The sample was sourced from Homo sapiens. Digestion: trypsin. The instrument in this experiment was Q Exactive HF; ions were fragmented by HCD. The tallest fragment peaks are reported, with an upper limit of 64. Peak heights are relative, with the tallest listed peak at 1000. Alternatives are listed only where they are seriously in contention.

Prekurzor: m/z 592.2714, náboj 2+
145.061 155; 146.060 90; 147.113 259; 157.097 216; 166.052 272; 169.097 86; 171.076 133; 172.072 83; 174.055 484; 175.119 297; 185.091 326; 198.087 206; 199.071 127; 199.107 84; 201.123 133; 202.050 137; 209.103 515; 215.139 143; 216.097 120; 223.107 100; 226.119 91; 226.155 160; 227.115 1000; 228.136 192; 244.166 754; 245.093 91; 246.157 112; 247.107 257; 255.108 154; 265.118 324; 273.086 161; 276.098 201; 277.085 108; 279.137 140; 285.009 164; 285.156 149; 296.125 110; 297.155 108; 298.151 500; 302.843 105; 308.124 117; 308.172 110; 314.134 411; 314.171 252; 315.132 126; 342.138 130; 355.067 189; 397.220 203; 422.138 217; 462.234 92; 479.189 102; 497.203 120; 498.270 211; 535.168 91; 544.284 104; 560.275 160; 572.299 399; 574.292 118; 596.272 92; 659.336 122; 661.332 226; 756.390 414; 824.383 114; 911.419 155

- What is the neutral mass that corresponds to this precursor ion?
  In daltons, 1182.528, from (m/z − 1.00728) × 2.

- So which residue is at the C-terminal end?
  A, alanine.

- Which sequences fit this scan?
  GSQSYYTVAHA - near certain

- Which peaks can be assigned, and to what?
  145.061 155 [b(2)]; 146.060 90 [n/a]; 147.113 259 [n/a]; 157.097 216 [n/a]; 166.052 272 [n/a]; 169.097 86 [n/a]; 171.076 133 [n/a]; 172.072 83 [n/a]; 174.055 484 [n/a]; 175.119 297 [n/a]; 185.091 326 [n/a]; 198.087 206 [n/a]; 199.071 127 [n/a]; 199.107 84 [n/a]; 201.123 133 [n/a]; 202.050 137 [n/a]; 209.103 515 [y(2)-18]; 215.139 143 [n/a]; 216.097 120 [n/a]; 223.107 100 [n/a]; 226.119 91 [n/a]; 226.155 160 [n/a]; 227.115 1000 [y(2)]; 228.136 192 [n/a]; 244.166 754 [n/a]; 245.093 91 [n/a]; 246.157 112 [n/a]; 247.107 257 [n/a]; 255.108 154 [b(3)-18]; 265.118 324 [n/a]; 273.086 161 [n/a]; 276.098 201 [n/a]; 277.085 108 [n/a]; 279.137 140 [n/a]; 285.009 164 [n/a]; 285.156 149 [n/a]; 296.125 110 [n/a]; 297.155 108 [n/a]; 298.151 500 [y(3)]; 302.843 105 [n/a]; 308.124 117 [n/a]; 308.172 110 [internal VAH]; 314.134 411 [n/a]; 314.171 252 [n/a]; 315.132 126 [n/a]; 342.138 130 [b(4)-18]; 355.067 189 [n/a]; 397.220 203 [y(4)]; 422.138 217 [n/a]; 462.234 92 [n/a]; 479.189 102 [n/a]; 497.203 120 [n/a]; 498.270 211 [y(5)]; 535.168 91 [n/a]; 544.284 104 [n/a]; 560.275 160 [n/a]; 572.299 399 [n/a]; 574.292 118 [n/a]; 596.272 92 [n/a]; 659.336 122 [n/a]; 661.332 226 [y(6)]; 756.390 414 [n/a]; 824.383 114 [y(7)]; 911.419 155 [y(8)]

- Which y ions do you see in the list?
  y2, y3, y4, y5, y6, y7 and y8.

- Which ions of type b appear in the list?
  b2.